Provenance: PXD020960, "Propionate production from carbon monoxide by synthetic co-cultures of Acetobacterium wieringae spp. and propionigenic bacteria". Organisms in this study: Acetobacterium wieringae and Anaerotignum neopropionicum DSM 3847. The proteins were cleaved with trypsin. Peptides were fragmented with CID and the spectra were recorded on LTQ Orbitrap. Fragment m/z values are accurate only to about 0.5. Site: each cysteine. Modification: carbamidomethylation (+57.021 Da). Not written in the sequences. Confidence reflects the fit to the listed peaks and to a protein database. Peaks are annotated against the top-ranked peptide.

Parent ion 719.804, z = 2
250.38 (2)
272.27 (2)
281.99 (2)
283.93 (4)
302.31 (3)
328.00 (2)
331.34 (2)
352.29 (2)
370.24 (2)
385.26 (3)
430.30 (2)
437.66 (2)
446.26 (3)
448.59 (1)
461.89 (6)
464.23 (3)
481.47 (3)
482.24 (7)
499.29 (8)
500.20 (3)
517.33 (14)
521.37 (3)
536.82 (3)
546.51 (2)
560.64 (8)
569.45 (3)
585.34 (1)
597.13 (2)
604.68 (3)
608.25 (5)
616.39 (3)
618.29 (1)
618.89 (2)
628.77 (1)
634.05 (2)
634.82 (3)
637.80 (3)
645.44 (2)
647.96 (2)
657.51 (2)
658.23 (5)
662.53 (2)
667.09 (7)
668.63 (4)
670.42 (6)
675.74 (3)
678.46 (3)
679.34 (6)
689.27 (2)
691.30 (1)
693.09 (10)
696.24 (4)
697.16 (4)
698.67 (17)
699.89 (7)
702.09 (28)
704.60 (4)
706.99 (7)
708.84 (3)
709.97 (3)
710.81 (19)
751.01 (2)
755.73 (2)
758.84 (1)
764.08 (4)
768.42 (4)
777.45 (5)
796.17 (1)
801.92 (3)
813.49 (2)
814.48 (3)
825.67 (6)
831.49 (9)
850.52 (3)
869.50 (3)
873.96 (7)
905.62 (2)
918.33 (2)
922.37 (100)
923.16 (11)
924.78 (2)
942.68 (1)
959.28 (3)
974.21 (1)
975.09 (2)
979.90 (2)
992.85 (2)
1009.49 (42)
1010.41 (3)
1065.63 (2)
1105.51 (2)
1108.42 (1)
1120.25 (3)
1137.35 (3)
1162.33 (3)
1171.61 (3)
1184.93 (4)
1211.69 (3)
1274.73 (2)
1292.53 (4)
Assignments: 521.37 = y4; 608.25 = y5; 768.42 = y6; 922.37 = y8; 1009.49 = y9; 302.31 = b3; 517.33 = b5; 831.49 = b8; 918.33 = b9; 1065.63 = b10; 1292.53 = b12; 499.29 = b5-18; 813.49 = b8-18; 710.81 = precursor-18^2; 1010.41 = y9 13C
Candidates:
1) DGEQSPGCSM[+15.9949]NLK 0.99
Modified residues: oxidation on M10
Molecular formula: C55H91N17O24S2
Explained intensity: 42%
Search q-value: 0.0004
Measured neutral mass: 1437.593 Da
Order not fixed by the main ion series: D1-E3, P6-G7, N11-L12